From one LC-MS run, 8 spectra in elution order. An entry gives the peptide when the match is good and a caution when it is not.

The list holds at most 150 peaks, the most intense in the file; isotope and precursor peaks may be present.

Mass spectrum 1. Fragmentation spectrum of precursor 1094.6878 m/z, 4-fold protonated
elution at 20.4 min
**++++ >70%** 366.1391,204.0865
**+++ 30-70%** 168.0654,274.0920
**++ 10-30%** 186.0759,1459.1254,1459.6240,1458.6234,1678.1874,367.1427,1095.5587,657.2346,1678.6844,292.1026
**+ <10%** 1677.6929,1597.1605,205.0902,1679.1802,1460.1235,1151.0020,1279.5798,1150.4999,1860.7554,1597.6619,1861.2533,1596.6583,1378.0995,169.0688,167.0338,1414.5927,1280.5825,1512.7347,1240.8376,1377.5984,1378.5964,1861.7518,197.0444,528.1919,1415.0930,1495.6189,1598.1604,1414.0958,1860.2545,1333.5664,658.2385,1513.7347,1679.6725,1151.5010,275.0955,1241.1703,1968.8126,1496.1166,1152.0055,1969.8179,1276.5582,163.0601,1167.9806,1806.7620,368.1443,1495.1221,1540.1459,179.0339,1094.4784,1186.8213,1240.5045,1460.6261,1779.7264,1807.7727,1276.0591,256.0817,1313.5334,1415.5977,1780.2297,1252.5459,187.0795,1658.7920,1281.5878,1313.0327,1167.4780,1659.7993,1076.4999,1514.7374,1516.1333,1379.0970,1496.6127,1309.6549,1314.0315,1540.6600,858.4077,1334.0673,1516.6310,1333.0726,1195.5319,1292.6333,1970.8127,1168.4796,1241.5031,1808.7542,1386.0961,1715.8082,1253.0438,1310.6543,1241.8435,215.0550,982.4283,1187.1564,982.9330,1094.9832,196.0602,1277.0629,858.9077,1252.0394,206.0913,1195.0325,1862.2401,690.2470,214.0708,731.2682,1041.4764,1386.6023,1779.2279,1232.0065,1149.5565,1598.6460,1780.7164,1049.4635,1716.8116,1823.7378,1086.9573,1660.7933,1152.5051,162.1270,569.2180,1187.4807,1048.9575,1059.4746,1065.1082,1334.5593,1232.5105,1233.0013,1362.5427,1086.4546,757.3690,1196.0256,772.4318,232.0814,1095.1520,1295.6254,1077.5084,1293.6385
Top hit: no confident match

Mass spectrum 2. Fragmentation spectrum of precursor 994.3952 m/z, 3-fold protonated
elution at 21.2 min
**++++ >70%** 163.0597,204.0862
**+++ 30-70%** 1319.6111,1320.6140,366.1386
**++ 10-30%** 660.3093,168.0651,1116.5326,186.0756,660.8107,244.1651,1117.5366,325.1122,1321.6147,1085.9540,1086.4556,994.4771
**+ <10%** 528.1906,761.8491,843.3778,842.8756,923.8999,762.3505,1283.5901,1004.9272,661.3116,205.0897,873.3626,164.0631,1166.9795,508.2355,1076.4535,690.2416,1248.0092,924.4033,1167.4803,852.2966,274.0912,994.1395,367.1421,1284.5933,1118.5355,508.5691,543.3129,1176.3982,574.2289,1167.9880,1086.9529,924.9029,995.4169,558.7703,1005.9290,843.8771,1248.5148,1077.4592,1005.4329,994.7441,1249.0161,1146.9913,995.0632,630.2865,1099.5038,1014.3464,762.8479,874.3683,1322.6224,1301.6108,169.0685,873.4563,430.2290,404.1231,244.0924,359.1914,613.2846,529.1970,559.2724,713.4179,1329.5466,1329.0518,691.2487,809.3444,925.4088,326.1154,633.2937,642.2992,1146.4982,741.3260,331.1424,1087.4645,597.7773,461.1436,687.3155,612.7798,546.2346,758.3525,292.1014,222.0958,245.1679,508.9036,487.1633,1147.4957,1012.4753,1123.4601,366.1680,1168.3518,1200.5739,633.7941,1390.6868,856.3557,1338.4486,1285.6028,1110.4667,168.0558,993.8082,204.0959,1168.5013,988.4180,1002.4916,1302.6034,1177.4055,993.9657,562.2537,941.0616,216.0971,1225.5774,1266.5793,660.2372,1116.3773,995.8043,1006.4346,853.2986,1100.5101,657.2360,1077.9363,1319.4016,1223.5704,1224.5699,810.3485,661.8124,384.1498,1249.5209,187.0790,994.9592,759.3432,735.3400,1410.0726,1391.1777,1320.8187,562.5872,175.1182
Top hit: NEC[Carbamidomethyl]GILADPK, glycosylated (about 1865 Da of glycan, composition uncertain)
Confidence: 90%
Fragment matches:
244.1651,y2
359.1914,y3
430.2290,y4
543.3129,y5
713.4179,y7
873.4563,y8
1002.4916,y9
244.0924,b2
404.1231,b3
461.1436,b4
574.2289,b5
687.3155,b6
758.3525,b7
741.3260,b7-NH3
856.3557,b8-NH3
216.0971,a2
546.2346,a5
168.0651,HexNAc-2H2O oxonium
186.0756,HexNAc-H2O oxonium
204.0862,HexNAc oxonium
366.1386,HexHexNAc oxonium
508.2355,Y2^3+
528.1906,Hex2HexNAc oxonium
558.7703,Y0^2+
562.2537,Y3^3+
660.3093,Y1^2+
761.8491,Y2^2+
842.8756,Y3^2+
923.8999,Y4^2+
1004.9272,Y5^2+
1116.5326,Y0
1319.6111,Y1
331.1424,internal C[Carbamidomethyl]GI
169.0685,HexNAc-2H2O oxonium isotope
187.0790,HexNAc-H2O oxonium isotope
205.0897,HexNAc oxonium isotope
245.1679,y2 isotope
367.1421,HexHexNAc oxonium isotope
508.5691,Y2^3+ isotope
508.9036,Y2^3+ 2nd isotope
529.1970,Hex2HexNAc oxonium isotope
559.2724,Y0^2+ isotope
562.5872,Y3^3+ isotope
660.8107,Y1^2+ isotope
661.3116,Y1^2+ 2nd isotope
661.8124,Y1^2+ 3rd isotope
762.3505,Y2^2+ isotope
762.8479,Y2^2+ 2nd isotope
843.3778,Y3^2+ isotope
843.8771,Y3^2+ 2nd isotope
924.4033,Y4^2+ isotope
924.9029,Y4^2+ 2nd isotope
925.4088,Y4^2+ 3rd isotope
1005.4329,Y5^2+ isotope
1005.9290,Y5^2+ 2nd isotope
1006.4346,Y5^2+ 3rd isotope
1117.5366,Y0 isotope
1118.5355,Y0 2nd isotope
1320.6140,Y1 isotope
1321.6147,Y1 2nd isotope
1322.6224,Y1 3rd isotope

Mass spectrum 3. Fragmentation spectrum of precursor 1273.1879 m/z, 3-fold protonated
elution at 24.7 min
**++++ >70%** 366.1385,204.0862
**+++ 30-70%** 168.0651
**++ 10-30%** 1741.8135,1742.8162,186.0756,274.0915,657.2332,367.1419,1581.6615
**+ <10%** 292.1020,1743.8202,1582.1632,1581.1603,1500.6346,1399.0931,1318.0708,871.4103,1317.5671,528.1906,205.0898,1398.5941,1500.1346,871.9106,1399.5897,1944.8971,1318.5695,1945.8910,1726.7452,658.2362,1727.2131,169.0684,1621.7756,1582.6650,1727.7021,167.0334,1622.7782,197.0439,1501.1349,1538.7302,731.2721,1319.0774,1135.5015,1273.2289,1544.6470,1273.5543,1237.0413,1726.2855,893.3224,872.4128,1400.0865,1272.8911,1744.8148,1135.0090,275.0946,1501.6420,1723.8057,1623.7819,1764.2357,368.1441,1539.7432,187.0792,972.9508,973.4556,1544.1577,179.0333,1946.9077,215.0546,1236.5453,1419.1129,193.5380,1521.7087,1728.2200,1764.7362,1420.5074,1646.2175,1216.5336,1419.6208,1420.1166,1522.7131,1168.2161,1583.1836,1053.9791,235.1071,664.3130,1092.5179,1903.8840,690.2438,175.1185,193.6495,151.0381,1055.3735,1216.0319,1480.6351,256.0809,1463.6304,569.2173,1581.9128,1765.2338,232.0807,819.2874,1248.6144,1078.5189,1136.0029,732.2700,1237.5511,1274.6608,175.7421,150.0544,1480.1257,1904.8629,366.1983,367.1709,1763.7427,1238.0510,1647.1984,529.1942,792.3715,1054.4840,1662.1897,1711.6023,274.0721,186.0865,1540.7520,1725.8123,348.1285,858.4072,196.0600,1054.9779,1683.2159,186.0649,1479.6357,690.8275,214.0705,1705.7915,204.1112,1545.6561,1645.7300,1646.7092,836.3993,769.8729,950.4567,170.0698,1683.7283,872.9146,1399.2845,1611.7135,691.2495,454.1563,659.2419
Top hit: AYVC[Carbamidomethyl]GIQNSVSAN[Glycan:HexNAc5Hex6NeuAc1]R
Confidence: 90%
Formula: C150H245N27O85S
Fragment matches:
235.1071,b2
664.3130,b6
1092.5179,b10
168.0651,HexNAc-2H2O oxonium
186.0756,HexNAc-H2O oxonium
204.0862,HexNAc oxonium
274.0915,NeuAc-H2O oxonium
292.1020,NeuAc oxonium
366.1385,HexHexNAc oxonium
528.1906,Hex2HexNAc oxonium
657.2332,HexHexNAcNeuAc oxonium
871.4103,Y1^2+
972.9508,Y2^2+
1053.9791,Y3^2+
1135.0090,Y4^2+
1538.7302,Y0
1741.8135,Y1
1944.8971,Y2
186.0865,internal AN
169.0684,HexNAc-2H2O oxonium isotope
170.0698,HexNAc-2H2O oxonium 2nd isotope
187.0792,HexNAc-H2O oxonium isotope
205.0898,HexNAc oxonium isotope
275.0946,NeuAc-H2O oxonium isotope
367.1419,HexHexNAc oxonium isotope
368.1441,HexHexNAc oxonium 2nd isotope
529.1942,Hex2HexNAc oxonium isotope
658.2362,HexHexNAcNeuAc oxonium isotope
659.2419,HexHexNAcNeuAc oxonium 2nd isotope
871.9106,Y1^2+ isotope
872.4128,Y1^2+ 2nd isotope
872.9146,Y1^2+ 3rd isotope
973.4556,Y2^2+ isotope
1054.4840,Y3^2+ isotope
1054.9779,Y3^2+ 2nd isotope
1135.5015,Y4^2+ isotope
1136.0029,Y4^2+ 2nd isotope
1539.7432,Y0 isotope
1540.7520,Y0 2nd isotope
1742.8162,Y1 isotope
1743.8202,Y1 2nd isotope
1744.8148,Y1 3rd isotope
1945.8910,Y2 isotope
1946.9077,Y2 2nd isotope

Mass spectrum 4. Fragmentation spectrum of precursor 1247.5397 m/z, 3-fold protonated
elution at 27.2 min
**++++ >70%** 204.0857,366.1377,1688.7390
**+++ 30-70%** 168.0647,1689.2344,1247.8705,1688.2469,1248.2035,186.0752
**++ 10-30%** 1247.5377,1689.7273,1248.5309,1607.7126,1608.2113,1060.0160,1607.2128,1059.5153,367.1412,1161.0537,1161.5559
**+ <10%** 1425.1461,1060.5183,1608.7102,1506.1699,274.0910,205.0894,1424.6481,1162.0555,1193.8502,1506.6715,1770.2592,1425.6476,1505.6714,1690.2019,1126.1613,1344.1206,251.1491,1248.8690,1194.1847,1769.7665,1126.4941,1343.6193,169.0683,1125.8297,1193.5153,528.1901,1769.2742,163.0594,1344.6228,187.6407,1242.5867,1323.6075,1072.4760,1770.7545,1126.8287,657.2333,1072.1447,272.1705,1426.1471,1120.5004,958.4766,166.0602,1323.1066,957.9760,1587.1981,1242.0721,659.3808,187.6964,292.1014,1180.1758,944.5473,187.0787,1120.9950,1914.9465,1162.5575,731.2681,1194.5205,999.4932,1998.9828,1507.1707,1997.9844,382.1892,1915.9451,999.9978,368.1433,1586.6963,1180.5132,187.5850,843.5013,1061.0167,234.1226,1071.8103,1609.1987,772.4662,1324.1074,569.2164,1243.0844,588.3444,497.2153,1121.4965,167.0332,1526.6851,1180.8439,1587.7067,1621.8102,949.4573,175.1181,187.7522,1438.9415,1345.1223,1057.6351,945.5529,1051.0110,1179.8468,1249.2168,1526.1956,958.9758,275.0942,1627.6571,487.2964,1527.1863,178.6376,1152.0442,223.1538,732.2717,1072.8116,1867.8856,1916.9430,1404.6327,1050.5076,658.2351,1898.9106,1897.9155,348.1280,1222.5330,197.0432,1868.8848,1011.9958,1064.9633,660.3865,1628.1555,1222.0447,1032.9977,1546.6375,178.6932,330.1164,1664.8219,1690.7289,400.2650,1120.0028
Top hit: IHMDC[Carbamidomethyl]SNLTALATSKPR with an N-glycan of about 1826 Da, composition not settled
Confidence: 90%
Fragment matches:
175.1181,y1
272.1705,y2
487.2964,y4
588.3444,y5
659.3808,y6
772.4662,y7
843.5013,y8
944.5473,y9
1057.6351,y10
251.1491,b2
382.1892,b3
497.2153,b4
223.1538,a2
168.0647,HexNAc-2H2O oxonium
186.0752,HexNAc-H2O oxonium
204.0857,HexNAc oxonium
366.1377,HexHexNAc oxonium
528.1901,Hex2HexNAc oxonium
957.9760,Y0^2+
1059.5153,Y1^2+
1161.0537,Y2^2+
1242.0721,Y3^2+
1323.1066,Y4^2+
1914.9465,Y0
1247.5377,precursor^3+
169.0683,HexNAc-2H2O oxonium isotope
187.0787,HexNAc-H2O oxonium isotope
205.0894,HexNAc oxonium isotope
367.1412,HexHexNAc oxonium isotope
368.1433,HexHexNAc oxonium 2nd isotope
660.3865,y6 isotope
945.5529,y9 isotope
958.4766,Y0^2+ isotope
958.9758,Y0^2+ 2nd isotope
1060.0160,Y1^2+ isotope
1060.5183,Y1^2+ 2nd isotope
1061.0167,Y1^2+ 3rd isotope
1161.5559,Y2^2+ isotope
1162.0555,Y2^2+ 2nd isotope
1162.5575,Y2^2+ 3rd isotope
1247.8705,precursor^3+ isotope
1248.2035,precursor^3+ 2nd isotope
1248.5309,precursor^3+ 3rd isotope
1323.6075,Y4^2+ isotope
1324.1074,Y4^2+ 2nd isotope
1915.9451,Y0 isotope
1916.9430,Y0 2nd isotope

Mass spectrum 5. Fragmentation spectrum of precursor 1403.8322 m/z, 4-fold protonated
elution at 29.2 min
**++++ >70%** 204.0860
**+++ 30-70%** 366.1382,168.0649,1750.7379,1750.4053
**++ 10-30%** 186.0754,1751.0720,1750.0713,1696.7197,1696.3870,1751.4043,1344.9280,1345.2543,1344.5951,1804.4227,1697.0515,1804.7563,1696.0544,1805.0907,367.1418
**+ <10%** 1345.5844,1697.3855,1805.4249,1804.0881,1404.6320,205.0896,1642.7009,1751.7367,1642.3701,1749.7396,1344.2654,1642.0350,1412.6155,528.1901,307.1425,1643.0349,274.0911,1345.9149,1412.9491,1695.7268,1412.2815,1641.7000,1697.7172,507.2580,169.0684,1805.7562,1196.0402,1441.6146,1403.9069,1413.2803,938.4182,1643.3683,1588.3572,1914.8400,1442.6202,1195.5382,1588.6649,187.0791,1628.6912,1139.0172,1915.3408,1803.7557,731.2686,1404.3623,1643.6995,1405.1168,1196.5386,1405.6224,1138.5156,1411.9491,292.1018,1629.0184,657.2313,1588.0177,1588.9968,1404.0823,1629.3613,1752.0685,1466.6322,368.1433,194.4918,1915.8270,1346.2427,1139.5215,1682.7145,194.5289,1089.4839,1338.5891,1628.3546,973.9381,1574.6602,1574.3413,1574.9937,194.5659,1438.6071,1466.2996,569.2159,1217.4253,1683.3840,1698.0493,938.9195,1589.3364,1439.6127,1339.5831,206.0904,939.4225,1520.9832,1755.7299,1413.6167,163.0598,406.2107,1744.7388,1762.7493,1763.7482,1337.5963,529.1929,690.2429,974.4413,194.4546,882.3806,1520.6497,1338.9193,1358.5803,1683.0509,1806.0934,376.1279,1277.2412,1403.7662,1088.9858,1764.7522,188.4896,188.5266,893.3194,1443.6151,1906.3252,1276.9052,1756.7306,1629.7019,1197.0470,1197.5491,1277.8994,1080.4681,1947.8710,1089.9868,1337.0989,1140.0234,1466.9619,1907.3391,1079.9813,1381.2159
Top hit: C[Carbamidomethyl]SQKPVTHC[Carbamidomethyl]VEDGTYLATEVNPADTC[Carbamidomethyl]C[Carbamidomethyl]NITVC[Carbamidomethyl]K carrying about 1785 Da of N-glycan of unsettled composition
Confidence: 90%
Fragment matches:
307.1425,y2
406.2107,y3
507.2580,y4
1438.6071,y12
376.1279,b3
1441.6146,b12
1762.7493,b15
938.4182,b16^2+
973.9381,b17^2+
1088.9858,b19^2+
1138.5156,b20^2+
1195.5382,b21^2+
1744.7388,b15-H2O
1413.6167,a12
168.0649,HexNAc-2H2O oxonium
186.0754,HexNAc-H2O oxonium
204.0860,HexNAc oxonium
366.1382,HexHexNAc oxonium
528.1901,Hex2HexNAc oxonium
1344.2654,Y1^3+
1411.9491,Y2^3+
169.0684,HexNAc-2H2O oxonium isotope
187.0791,HexNAc-H2O oxonium isotope
205.0896,HexNAc oxonium isotope
206.0904,HexNAc oxonium 2nd isotope
367.1418,HexHexNAc oxonium isotope
368.1433,HexHexNAc oxonium 2nd isotope
529.1929,Hex2HexNAc oxonium isotope
938.9195,b16^2+ isotope
939.4225,b16^2+ 2nd isotope
974.4413,b17^2+ isotope
1089.4839,b19^2+ isotope
1089.9868,b19^2+ 2nd isotope
1139.0172,b20^2+ isotope
1139.5215,b20^2+ 2nd isotope
1140.0234,b20^2+ 3rd isotope
1196.0402,b21^2+ isotope
1196.5386,b21^2+ 2nd isotope
1197.0470,b21^2+ 3rd isotope
1344.5951,Y1^3+ isotope
1344.9280,Y1^3+ 2nd isotope
1345.2543,Y1^3+ 3rd isotope
1412.2815,Y2^3+ isotope
1412.6155,Y2^3+ 2nd isotope
1412.9491,Y2^3+ 3rd isotope
1439.6127,y12 isotope
1442.6202,b12 isotope
1443.6151,b12 2nd isotope
1763.7482,b15 isotope
1764.7522,b15 2nd isotope

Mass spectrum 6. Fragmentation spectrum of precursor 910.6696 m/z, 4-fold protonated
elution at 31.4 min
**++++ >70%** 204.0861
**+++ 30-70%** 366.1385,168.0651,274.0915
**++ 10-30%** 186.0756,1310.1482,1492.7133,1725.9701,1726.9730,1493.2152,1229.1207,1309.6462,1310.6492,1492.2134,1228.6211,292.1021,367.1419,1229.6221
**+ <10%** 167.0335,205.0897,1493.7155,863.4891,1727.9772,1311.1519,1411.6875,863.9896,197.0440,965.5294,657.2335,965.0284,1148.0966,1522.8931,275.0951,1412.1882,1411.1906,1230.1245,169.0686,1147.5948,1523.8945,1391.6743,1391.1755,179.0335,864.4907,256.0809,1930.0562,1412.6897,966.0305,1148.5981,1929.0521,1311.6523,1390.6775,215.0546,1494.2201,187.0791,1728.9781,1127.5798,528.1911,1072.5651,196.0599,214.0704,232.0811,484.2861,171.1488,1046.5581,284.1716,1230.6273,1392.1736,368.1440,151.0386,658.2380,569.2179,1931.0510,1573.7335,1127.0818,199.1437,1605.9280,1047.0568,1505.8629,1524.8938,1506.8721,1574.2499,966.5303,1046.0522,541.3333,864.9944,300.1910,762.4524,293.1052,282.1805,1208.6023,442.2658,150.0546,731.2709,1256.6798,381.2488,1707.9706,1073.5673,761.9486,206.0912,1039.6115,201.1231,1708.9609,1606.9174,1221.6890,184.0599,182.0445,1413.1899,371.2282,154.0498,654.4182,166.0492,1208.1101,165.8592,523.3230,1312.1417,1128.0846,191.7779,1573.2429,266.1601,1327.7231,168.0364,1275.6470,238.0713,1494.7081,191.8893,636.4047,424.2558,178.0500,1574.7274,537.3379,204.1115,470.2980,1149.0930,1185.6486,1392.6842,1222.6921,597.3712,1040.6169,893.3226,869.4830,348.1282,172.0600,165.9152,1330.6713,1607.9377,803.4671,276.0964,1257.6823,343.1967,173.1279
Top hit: VVTVAALGTN[Glycan:HexNAc5Hex5NeuAc1]ISIHK
Confidence: 90%
Formula: C149H251N25O78
Fragment matches:
284.1716,y2
484.2861,y4
199.1437,b2
300.1910,b3
541.3333,b6
266.1601,y2-H2O
282.1805,b3-H2O
381.2488,b4-H2O
171.1488,a2
168.0651,HexNAc-2H2O oxonium
186.0756,HexNAc-H2O oxonium
204.0861,HexNAc oxonium
274.0915,NeuAc-H2O oxonium
292.1021,NeuAc oxonium
366.1385,HexHexNAc oxonium
528.1911,Hex2HexNAc oxonium
657.2335,HexHexNAcNeuAc oxonium
863.4891,Y1^2+
965.0284,Y2^2+
1046.0522,Y3^2+
1127.0818,Y4^2+
1522.8931,Y0
1725.9701,Y1
1929.0521,Y2
173.1279,internal VT-CO
201.1231,internal VT
343.1967,internal TVAA
371.2282,internal VTVA
169.0686,HexNAc-2H2O oxonium isotope
187.0791,HexNAc-H2O oxonium isotope
205.0897,HexNAc oxonium isotope
206.0912,HexNAc oxonium 2nd isotope
275.0951,NeuAc-H2O oxonium isotope
276.0964,NeuAc-H2O oxonium 2nd isotope
293.1052,NeuAc oxonium isotope
367.1419,HexHexNAc oxonium isotope
368.1440,HexHexNAc oxonium 2nd isotope
658.2380,HexHexNAcNeuAc oxonium isotope
863.9896,Y1^2+ isotope
864.4907,Y1^2+ 2nd isotope
864.9944,Y1^2+ 3rd isotope
965.5294,Y2^2+ isotope
966.0305,Y2^2+ 2nd isotope
966.5303,Y2^2+ 3rd isotope
1046.5581,Y3^2+ isotope
1047.0568,Y3^2+ 2nd isotope
1127.5798,Y4^2+ isotope
1128.0846,Y4^2+ 2nd isotope
1523.8945,Y0 isotope
1524.8938,Y0 2nd isotope
1726.9730,Y1 isotope
1727.9772,Y1 2nd isotope
1728.9781,Y1 3rd isotope
1930.0562,Y2 isotope
1931.0510,Y2 2nd isotope

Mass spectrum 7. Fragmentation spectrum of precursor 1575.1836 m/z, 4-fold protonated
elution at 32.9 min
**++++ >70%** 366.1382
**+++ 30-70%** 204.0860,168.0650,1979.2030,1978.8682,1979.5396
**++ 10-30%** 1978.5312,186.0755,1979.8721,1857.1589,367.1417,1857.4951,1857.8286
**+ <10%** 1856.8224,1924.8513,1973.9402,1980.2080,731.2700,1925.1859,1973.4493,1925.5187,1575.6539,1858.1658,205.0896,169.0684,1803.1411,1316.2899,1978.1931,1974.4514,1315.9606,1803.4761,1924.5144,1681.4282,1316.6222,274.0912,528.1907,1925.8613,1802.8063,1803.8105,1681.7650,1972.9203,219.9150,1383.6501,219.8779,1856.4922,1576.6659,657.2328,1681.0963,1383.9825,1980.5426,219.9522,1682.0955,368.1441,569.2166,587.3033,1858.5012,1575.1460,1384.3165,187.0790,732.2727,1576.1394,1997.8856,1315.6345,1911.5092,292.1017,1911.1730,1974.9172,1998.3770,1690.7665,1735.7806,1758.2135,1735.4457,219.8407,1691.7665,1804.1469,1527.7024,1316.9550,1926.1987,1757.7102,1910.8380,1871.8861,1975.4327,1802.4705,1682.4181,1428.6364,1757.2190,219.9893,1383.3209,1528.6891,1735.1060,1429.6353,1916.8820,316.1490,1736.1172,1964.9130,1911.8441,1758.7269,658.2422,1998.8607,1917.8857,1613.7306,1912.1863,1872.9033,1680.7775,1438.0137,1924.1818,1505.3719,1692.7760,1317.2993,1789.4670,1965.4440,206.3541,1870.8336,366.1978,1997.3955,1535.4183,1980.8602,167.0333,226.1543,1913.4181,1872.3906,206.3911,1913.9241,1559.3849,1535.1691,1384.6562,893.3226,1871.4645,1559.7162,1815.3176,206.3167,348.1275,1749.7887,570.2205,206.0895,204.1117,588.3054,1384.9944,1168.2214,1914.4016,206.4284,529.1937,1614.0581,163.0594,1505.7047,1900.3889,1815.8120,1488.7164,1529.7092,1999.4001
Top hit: unknown

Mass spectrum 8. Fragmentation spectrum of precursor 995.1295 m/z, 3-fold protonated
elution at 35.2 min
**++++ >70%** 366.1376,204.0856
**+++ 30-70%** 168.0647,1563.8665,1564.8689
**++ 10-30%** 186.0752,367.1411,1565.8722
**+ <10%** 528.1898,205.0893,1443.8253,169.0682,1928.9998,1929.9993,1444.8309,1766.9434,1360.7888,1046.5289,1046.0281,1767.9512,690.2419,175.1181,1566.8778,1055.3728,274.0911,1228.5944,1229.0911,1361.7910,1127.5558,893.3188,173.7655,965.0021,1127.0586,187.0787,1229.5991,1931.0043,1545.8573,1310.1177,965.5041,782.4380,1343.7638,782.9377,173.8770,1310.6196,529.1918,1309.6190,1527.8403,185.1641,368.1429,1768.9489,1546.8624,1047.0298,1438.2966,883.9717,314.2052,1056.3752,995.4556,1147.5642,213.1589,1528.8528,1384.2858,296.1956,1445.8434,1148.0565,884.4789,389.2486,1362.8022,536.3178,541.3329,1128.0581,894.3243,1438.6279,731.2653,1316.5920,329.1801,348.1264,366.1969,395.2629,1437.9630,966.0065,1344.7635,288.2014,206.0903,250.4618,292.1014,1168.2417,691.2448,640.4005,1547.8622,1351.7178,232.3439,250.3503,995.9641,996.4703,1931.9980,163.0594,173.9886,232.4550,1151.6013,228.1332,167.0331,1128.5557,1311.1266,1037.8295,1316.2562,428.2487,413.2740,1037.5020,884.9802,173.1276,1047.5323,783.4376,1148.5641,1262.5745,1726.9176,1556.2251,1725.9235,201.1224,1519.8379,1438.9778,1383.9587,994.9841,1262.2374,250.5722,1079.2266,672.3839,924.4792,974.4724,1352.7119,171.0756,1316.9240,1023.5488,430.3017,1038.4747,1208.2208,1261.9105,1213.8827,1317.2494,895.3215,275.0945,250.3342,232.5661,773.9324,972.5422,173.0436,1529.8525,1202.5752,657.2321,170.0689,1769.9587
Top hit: VITVQVAN[Glycan:HexNAc4Hex5]FTLR
Confidence: 90%
Formula: C124H207N21O62
Fragment matches:
175.1181,y1
389.2486,y3
536.3178,y4
213.1589,b2
314.2052,b3
541.3329,b5
296.1956,b3-H2O
185.1641,a2
168.0647,HexNAc-2H2O oxonium
186.0752,HexNAc-H2O oxonium
204.0856,HexNAc oxonium
366.1376,HexHexNAc oxonium
528.1898,Hex2HexNAc oxonium
782.4380,Y1^2+
883.9717,Y2^2+
965.0021,Y3^2+
1046.0281,Y4^2+
1127.0586,Y5^2+
1360.7888,Y0
1563.8665,Y1
1766.9434,Y2
1928.9998,Y3
173.1276,internal TV-CO
201.1224,internal TV
228.1332,internal VQ
329.1801,internal TVQ
428.2487,internal TVQV
169.0682,HexNAc-2H2O oxonium isotope
187.0787,HexNAc-H2O oxonium isotope
205.0893,HexNAc oxonium isotope
206.0903,HexNAc oxonium 2nd isotope
367.1411,HexHexNAc oxonium isotope
368.1429,HexHexNAc oxonium 2nd isotope
529.1918,Hex2HexNAc oxonium isotope
782.9377,Y1^2+ isotope
783.4376,Y1^2+ 2nd isotope
884.4789,Y2^2+ isotope
884.9802,Y2^2+ 2nd isotope
965.5041,Y3^2+ isotope
966.0065,Y3^2+ 2nd isotope
1046.5289,Y4^2+ isotope
1047.0298,Y4^2+ 2nd isotope
1047.5323,Y4^2+ 3rd isotope
1127.5558,Y5^2+ isotope
1128.0581,Y5^2+ 2nd isotope
1128.5557,Y5^2+ 3rd isotope
1361.7910,Y0 isotope
1362.8022,Y0 2nd isotope
1564.8689,Y1 isotope
1565.8722,Y1 2nd isotope
1566.8778,Y1 3rd isotope
1767.9512,Y2 isotope
1768.9489,Y2 2nd isotope
1769.9587,Y2 3rd isotope
1929.9993,Y3 isotope
1931.0043,Y3 2nd isotope
1931.9980,Y3 3rd isotope

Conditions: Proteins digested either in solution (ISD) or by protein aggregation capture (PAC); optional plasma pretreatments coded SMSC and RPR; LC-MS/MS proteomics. enzyme=trypsin. The peptide ions were fragmented by HCD.